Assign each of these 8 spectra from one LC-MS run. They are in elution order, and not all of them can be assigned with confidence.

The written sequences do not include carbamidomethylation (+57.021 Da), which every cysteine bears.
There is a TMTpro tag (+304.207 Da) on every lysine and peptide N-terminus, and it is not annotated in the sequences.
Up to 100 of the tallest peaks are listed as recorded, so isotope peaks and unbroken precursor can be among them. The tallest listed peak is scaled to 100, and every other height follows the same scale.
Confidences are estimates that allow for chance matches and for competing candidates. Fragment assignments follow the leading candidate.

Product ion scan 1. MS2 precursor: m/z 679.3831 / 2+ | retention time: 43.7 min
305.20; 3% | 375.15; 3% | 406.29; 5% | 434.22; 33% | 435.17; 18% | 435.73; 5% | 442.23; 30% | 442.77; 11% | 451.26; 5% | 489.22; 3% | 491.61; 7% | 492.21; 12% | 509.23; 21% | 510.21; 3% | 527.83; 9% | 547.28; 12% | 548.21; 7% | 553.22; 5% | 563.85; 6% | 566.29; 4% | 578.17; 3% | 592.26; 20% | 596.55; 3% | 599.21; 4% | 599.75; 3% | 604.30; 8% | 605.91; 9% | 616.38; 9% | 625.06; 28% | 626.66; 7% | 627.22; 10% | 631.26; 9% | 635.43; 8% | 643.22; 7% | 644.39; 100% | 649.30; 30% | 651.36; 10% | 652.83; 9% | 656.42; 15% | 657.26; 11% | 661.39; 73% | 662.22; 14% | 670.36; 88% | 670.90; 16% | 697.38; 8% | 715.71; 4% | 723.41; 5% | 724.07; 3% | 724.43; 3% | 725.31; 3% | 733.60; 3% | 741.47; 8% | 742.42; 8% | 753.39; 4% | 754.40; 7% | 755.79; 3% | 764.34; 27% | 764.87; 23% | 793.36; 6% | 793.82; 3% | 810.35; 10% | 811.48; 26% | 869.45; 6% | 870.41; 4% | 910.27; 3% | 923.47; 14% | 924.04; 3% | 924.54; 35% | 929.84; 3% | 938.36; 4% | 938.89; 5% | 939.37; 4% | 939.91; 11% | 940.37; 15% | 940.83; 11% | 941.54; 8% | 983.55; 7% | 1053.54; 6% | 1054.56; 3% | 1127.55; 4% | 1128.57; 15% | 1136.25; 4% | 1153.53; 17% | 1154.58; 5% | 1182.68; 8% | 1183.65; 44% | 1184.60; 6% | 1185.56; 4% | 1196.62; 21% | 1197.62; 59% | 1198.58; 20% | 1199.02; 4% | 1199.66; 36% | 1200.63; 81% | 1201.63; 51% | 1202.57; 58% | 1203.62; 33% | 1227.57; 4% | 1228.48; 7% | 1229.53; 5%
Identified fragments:
375.15,y3 +AER
616.38,y6 +GAL
753.39,y7 +H
810.35,y8 +G
923.47,y9 +I
434.22,b1 +E
547.28,b2 +I
604.30,b3 +G
741.47,b4 +H
869.45,b6 +GA
1053.54,b8 +LA
1182.68,b9 +E
793.36,y8-NH3
723.41,b4-H2O
406.29,a1
670.36,precursor-H2O 2+
870.41,b6 M+1
1054.56,b8 M+1
Peptide candidates:
* EIGHGALAER via the M+1 peak, fairly high

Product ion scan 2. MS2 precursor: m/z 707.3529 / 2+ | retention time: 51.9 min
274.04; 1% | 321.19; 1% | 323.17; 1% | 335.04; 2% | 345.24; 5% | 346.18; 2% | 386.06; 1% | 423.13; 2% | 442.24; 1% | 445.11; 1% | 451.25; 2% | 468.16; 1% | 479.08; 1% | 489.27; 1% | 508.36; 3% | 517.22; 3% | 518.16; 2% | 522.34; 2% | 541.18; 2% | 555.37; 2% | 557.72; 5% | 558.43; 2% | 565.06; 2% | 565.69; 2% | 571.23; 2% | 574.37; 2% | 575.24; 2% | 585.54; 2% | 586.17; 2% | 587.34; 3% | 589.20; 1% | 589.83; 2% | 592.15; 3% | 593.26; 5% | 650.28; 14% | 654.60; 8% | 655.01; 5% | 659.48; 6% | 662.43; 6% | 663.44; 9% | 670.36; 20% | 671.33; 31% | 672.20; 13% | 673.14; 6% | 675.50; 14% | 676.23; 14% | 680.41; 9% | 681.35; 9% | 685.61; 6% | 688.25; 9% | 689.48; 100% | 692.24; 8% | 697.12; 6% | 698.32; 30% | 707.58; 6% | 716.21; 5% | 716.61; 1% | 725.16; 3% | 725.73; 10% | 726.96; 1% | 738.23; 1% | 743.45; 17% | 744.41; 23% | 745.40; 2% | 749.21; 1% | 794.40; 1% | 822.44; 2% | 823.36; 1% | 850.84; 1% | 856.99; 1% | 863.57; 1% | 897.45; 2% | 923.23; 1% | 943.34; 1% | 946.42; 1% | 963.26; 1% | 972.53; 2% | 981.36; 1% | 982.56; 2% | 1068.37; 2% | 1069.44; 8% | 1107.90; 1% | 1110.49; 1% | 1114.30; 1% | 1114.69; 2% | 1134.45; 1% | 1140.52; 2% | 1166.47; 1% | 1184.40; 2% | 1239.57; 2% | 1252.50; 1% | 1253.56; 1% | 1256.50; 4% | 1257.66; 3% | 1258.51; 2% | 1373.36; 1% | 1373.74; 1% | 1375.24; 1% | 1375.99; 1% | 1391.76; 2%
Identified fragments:
345.24,y3 +LGR
517.22,y5 +GD
743.45,y7 +PE
670.36,b3 +YSD
1068.37,b7
Peptide candidates:
* YSDPEGDLGR via the M+1 peak, low

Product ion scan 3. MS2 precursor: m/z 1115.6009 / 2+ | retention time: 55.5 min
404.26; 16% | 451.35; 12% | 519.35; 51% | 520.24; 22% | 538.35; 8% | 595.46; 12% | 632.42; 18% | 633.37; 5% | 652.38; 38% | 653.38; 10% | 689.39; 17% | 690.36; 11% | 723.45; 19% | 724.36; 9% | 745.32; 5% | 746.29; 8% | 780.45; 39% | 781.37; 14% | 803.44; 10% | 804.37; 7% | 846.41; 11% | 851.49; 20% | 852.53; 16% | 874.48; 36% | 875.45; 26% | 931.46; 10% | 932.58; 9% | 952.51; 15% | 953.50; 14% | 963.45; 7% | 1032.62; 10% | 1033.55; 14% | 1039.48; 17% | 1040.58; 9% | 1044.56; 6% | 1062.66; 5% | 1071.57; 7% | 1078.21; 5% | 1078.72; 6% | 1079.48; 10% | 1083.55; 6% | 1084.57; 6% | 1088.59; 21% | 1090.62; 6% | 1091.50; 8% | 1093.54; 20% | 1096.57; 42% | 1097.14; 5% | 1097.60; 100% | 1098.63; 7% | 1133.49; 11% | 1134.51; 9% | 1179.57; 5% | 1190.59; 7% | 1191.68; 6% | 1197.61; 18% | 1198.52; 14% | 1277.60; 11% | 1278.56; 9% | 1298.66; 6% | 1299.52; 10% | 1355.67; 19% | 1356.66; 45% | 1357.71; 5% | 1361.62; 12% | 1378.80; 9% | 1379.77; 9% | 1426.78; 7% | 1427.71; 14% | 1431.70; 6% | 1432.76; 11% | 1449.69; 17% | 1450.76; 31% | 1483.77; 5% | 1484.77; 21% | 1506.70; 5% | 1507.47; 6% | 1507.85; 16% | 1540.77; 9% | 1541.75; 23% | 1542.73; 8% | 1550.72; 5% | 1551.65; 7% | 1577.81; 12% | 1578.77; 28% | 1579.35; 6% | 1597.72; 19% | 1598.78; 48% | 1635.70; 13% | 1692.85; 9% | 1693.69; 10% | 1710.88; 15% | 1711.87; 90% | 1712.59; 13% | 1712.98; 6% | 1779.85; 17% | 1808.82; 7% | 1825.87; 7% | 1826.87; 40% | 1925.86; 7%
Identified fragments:
451.35,y1 +K
538.35,y2 +S
595.46,y3 +G
652.38,y4 +G
723.45,y5 +A
780.45,y6 +G
851.49,y7 +A
952.51,y8 +T
1039.48,y9 +S
1096.57,y10 +G
1197.61,y11 +T
1298.66,y12 +T
1355.67,y13 +G
1426.78,y14 +A
1483.77,y15 +G
1540.77,y16 +G
1597.72,y17 +G
1710.88,y18 +L
1825.87,y19 +D
404.26,b1 +V
519.35,b2 +D
632.42,b3 +L
689.39,b4 +G
746.29,b5 +G
803.44,b6 +G
874.48,b7 +A
931.46,b8 +G
1032.62,b9 +T
1133.49,b10 +T
1190.59,b11 +G
1277.60,b12 +S
1378.80,b13 +T
1449.69,b14 +A
1506.70,b15 +G
1577.81,b16 +A
1179.57,y11-H2O
1692.85,y18-H2O
1808.82,y19-NH3
1431.70,b14-H2O
846.41,a7
520.24,b2 M+1
633.37,b3 M+1
653.38,y4 M+1
724.36,y5 M+1
781.37,y6 M+1
804.37,b6 M+1
1040.58,y9 M+1
1134.51,b10 M+1
1191.68,b11 M+1
1198.52,y11 M+1
1278.56,b12 M+1
1379.77,b13 M+1
1693.69,y18-H2O M+1
Peptide candidates:
* VDLGGGAGTTGSTAGAGGSK via the M+1 peak, high

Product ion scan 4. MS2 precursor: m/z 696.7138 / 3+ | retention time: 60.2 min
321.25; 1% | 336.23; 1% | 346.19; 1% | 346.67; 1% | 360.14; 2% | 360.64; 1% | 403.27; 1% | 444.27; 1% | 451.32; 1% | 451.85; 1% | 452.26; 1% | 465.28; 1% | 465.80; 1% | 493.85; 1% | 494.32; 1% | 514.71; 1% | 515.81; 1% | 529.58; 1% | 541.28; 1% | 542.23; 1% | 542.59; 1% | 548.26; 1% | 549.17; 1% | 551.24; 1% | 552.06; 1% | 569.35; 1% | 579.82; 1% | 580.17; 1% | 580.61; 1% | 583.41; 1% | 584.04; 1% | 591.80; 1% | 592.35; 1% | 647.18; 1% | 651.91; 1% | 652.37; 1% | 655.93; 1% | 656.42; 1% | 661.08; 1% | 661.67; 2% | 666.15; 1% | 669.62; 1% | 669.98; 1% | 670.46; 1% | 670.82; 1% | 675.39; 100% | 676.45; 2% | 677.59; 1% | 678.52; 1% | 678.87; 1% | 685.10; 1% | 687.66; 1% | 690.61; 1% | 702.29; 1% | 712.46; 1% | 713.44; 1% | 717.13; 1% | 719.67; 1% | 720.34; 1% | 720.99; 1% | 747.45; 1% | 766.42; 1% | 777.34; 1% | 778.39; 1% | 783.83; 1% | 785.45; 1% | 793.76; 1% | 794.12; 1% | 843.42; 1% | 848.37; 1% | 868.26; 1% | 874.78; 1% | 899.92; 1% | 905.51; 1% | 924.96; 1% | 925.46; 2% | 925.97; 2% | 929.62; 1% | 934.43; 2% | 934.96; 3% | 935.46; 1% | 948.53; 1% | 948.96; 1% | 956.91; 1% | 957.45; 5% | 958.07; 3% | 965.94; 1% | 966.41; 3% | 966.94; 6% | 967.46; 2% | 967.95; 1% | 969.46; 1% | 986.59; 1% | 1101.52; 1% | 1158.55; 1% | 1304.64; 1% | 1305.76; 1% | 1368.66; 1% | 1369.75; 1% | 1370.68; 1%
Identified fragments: no assignments
Peptide candidates: no peptide assigned

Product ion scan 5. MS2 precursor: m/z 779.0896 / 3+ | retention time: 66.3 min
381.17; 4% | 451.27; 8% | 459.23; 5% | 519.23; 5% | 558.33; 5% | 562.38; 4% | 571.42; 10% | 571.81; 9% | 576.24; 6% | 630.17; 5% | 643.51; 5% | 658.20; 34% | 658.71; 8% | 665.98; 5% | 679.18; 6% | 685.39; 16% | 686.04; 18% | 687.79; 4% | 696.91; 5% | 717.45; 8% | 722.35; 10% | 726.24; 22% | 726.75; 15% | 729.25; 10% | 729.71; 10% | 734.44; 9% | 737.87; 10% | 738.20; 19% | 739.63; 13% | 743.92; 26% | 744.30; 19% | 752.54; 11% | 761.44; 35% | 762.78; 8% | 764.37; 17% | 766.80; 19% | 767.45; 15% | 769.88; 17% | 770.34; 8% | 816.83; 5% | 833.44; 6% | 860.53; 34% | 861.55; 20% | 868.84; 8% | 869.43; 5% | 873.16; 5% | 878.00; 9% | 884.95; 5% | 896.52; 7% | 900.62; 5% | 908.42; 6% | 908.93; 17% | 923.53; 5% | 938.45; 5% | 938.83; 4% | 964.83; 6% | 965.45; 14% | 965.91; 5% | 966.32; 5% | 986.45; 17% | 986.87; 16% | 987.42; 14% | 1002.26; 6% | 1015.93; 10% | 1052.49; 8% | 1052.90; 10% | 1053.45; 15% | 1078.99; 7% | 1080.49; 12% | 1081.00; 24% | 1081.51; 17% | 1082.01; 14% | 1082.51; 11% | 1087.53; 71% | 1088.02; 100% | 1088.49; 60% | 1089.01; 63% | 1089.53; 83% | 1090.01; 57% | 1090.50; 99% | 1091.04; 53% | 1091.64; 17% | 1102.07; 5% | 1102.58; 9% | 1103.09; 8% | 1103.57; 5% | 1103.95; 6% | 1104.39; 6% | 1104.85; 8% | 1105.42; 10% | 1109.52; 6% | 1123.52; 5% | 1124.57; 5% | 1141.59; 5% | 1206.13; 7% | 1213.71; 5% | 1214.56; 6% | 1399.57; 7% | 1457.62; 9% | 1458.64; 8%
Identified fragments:
717.45,y5
738.20,y12 2+
908.93,y16 2+
965.45,y17 2+ +L
519.23,b2 +TL
576.24,b3 +G
761.44,b5 +QG
860.53,b6 +V
938.45,b15 2+
1081.00,b17 2+ +QR
558.33,b3-H2O
1087.53,b8-NH3
861.55,b6 M+1
Peptide candidates:
* TLGQGVPFGQQISEEQRR via the M+1 peak, fairly high

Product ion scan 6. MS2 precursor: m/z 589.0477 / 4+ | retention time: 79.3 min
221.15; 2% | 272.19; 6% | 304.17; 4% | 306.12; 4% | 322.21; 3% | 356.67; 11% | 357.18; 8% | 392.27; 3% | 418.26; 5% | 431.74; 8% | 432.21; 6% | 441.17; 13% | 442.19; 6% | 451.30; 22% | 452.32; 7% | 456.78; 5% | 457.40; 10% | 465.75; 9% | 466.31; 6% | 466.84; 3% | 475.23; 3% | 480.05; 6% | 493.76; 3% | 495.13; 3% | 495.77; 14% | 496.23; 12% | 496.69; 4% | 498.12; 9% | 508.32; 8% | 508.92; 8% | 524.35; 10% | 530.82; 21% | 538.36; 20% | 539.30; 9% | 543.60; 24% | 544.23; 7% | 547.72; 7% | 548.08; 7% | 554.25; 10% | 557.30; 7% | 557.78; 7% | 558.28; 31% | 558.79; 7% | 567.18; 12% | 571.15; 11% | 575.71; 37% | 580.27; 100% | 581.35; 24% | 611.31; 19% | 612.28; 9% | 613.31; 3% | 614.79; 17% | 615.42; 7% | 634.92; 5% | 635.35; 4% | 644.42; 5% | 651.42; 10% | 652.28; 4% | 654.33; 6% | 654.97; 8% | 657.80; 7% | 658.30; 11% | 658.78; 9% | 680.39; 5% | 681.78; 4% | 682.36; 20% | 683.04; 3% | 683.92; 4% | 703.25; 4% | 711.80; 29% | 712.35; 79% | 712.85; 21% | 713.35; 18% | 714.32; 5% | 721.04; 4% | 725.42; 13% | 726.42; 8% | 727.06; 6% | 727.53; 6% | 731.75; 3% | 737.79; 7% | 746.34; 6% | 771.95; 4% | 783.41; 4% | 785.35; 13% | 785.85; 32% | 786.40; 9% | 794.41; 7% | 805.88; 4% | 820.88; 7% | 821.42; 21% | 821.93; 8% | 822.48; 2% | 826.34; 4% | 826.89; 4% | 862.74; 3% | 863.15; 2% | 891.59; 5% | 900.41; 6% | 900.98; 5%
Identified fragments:
304.17,y2 +ER
441.17,y3 +H
554.25,y4 +L
611.31,y5 +G
712.35,y6 +T
356.67,y6 2+
783.41,y7 +A
465.75,y8 2+ +F
580.27,y10 2+ +LD
543.60,y14 3+
392.27,b1 +S
725.42,b4 +FAD
431.74,b5 2+ +H
495.77,b6 2+ +Q
524.35,b7 2+ +G
711.80,b10 2+ +FLD
785.85,b11 2+ +F
612.28,y5 M+1
726.42,b4 M+1
Peptide candidates:
* SFADHQGFLDFATGLHER via the M+1 peak, high

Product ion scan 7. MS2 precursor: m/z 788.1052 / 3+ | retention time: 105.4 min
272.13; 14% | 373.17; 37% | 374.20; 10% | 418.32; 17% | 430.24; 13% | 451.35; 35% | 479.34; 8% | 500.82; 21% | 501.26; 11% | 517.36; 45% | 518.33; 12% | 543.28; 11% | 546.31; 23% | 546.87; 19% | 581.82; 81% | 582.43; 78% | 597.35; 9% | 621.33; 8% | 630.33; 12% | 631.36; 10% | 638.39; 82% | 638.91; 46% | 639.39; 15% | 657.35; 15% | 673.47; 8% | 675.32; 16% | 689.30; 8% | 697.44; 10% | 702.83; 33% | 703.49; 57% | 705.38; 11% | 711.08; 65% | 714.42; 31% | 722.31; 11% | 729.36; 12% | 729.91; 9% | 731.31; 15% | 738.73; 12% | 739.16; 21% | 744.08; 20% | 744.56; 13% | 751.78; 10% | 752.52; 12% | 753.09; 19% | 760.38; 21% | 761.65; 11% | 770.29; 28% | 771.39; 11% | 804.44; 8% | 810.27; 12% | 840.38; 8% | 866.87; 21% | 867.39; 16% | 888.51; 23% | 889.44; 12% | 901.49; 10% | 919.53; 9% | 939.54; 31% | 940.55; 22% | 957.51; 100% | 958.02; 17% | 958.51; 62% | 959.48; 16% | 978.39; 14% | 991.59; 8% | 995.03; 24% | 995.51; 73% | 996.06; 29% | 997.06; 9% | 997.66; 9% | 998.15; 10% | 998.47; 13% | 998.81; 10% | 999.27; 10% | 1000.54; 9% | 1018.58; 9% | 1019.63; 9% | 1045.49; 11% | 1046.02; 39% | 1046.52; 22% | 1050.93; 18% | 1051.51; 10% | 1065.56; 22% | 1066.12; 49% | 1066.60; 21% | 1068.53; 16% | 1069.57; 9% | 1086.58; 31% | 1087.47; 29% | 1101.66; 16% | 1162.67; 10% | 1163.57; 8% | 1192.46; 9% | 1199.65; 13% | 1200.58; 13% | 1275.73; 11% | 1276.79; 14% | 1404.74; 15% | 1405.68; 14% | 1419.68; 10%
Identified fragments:
272.13,y2 +PR
373.17,y3 +T
430.24,y4 +G
543.28,y5 +L
630.33,y6 +S
729.36,y7 +V
957.51,y9 +PM
479.34,y9 2+
1086.58,y10 +E
1199.65,y11 +I
418.32,b1 +L
517.36,b2 +V
978.39,b6
1162.67,b8 +LA
1275.73,b9 +I
638.39,b9 2+
1404.74,b10 +E
702.83,b10 2+
995.51,b16 2+
1046.02,b17 2+ +T
374.20,y3 M+1
518.33,b2 M+1
1163.57,b8 M+1
1405.68,b10 M+1
Peptide candidates:
* LVPGFCLAIEPMVSLGTPR via the M+1 peak, high

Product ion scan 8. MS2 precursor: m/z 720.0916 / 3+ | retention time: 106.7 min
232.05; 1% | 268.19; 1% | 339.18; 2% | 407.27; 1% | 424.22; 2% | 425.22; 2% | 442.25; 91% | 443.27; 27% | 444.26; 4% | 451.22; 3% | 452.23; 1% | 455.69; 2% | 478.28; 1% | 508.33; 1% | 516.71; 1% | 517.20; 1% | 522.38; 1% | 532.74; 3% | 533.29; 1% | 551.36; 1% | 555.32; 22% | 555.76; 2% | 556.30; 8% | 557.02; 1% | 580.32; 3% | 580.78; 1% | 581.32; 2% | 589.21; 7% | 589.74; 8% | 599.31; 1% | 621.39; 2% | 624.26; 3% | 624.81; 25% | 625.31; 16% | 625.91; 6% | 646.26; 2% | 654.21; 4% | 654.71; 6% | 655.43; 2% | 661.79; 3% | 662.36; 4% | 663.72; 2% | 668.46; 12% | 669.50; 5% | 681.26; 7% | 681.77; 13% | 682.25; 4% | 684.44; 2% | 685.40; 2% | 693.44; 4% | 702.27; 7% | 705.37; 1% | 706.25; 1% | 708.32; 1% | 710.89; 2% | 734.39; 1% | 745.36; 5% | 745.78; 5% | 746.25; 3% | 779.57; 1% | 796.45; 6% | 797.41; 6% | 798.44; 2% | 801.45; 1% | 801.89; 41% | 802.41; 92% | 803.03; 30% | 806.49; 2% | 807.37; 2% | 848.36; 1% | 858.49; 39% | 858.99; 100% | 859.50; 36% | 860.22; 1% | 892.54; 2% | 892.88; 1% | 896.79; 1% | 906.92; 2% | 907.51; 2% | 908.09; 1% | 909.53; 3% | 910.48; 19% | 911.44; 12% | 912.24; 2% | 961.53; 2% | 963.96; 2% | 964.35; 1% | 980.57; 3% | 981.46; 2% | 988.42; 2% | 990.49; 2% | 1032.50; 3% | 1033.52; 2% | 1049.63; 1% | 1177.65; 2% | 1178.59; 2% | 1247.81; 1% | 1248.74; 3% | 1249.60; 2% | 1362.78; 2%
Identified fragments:
442.25,y4
555.32,y5 +L
668.46,y6 +I
796.45,y7 +Q
909.53,y8 +L
980.57,y9 +A
797.41,b4
910.48,b5 +L
589.74,b8 2+ +PGL
1248.74,b9 +A
625.31,b9 2+
681.77,b10 2+ +L
802.41,b12 2+ +QI
858.99,b13 2+ +L
906.92,b14 2+ +P
443.27,y4 M+1
669.50,y6 M+1
798.44,b4 M+1
911.44,b5 M+1
981.46,y9 M+1
1249.60,b9 M+1
Peptide candidates:
* EYAELPGLALQILPLGR via the M+1 peak, high

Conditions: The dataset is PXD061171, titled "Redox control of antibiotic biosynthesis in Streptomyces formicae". Sample origin: Streptomyces formicae. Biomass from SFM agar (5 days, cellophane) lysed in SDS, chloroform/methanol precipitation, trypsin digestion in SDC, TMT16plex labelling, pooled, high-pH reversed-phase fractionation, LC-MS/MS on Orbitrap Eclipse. The sample: material: whole-cell biomass; medium: SFM agar; time: 5 days growth. The digest was prepared with trypsin. The peptide ions were fragmented by CID; the mass spectrometer was Orbitrap Eclipse. MS2 resolution: low (0.5 m/z tolerance).